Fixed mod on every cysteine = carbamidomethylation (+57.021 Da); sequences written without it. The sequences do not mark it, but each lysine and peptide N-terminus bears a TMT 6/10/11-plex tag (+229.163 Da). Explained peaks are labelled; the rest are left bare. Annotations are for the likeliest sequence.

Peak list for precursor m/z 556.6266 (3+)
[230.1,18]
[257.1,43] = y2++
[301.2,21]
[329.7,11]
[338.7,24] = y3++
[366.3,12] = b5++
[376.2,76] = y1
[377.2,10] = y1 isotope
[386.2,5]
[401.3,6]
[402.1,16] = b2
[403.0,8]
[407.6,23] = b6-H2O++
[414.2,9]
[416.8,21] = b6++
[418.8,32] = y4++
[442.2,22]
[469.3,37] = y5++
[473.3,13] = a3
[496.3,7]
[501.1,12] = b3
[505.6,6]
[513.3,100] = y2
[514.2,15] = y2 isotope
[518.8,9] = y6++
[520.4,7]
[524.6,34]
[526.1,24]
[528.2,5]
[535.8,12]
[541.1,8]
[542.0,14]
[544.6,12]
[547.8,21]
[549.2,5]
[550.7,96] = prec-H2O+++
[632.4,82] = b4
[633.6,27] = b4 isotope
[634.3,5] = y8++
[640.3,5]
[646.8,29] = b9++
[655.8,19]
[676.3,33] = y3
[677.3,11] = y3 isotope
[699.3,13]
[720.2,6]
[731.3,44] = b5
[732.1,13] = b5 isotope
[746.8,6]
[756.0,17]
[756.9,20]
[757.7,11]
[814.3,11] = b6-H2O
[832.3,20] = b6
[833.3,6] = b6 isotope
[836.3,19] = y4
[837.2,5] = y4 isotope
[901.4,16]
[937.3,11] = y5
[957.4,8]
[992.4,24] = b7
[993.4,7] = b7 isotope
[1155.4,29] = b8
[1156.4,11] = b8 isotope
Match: GDVMVTCYHK [99%]
Elemental formula: C67[13C]8H120N16[15N]2O20S2
Calculated monoisotopic mass: 1666.8577 Da
Mass error: +0.2 ppm
Intensity explained: 71%
Bond coverage: 8 of 9
Protein: Tensin-2 (TNS2, Q63HR2)
Position in protein: 362-371
Protein's organism: Homo sapiens
Neutral mass: 1666.858 Da
Residues the ladder does not order: G1-D2

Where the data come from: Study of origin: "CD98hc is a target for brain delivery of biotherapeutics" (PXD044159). Material from Homo sapiens was analysed. Protease for the digest: trypsin. Instrument: Orbitrap Fusion, CID. Fragment m/z values are accurate only to about 0.5.